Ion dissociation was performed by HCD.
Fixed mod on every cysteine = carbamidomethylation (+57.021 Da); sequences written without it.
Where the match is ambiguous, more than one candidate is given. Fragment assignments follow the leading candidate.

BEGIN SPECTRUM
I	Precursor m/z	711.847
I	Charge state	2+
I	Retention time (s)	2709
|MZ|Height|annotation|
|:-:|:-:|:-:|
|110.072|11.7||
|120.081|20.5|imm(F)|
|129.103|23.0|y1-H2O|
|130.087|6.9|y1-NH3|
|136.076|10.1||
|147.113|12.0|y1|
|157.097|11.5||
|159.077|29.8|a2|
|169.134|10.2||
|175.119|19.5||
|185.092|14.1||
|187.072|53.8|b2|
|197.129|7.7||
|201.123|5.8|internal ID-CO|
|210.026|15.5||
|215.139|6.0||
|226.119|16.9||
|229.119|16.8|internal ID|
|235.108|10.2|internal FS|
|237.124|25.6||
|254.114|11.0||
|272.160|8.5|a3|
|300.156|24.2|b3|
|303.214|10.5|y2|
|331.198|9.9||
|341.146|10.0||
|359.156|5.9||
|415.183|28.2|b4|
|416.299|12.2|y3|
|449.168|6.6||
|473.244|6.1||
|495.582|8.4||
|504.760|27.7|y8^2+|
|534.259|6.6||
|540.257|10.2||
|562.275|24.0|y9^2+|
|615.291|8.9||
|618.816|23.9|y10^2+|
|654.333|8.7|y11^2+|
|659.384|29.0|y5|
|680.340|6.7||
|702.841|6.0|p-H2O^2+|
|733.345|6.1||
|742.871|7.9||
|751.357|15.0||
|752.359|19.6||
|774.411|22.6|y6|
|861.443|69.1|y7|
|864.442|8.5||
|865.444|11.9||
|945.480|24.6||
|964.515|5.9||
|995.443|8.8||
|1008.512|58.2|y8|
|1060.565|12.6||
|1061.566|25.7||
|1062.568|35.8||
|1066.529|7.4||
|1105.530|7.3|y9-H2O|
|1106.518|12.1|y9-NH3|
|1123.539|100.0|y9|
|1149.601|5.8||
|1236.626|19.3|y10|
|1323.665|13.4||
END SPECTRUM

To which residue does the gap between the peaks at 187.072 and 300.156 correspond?
Spacing 113.084 -> leucine or isoleucine (L/I), residue mass 113.084.

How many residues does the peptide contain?
12 amino acid residues.

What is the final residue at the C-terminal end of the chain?
Lysine, K.

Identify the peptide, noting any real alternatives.
#1 DAIDFSDNEIRK - confident

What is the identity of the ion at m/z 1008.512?
The identity of the m/z 1008.512 peak is y8: the last 8 residues (FSDNEIRK), charge 1+.

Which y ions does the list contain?
y1, y2, y3, y5, y6, y7, y8, y9, y10 and y11.

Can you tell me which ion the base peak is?
You are looking at y9 at m/z 1123.539, which corresponds to the last 9 residues (DFSDNEIRK), charge 1+.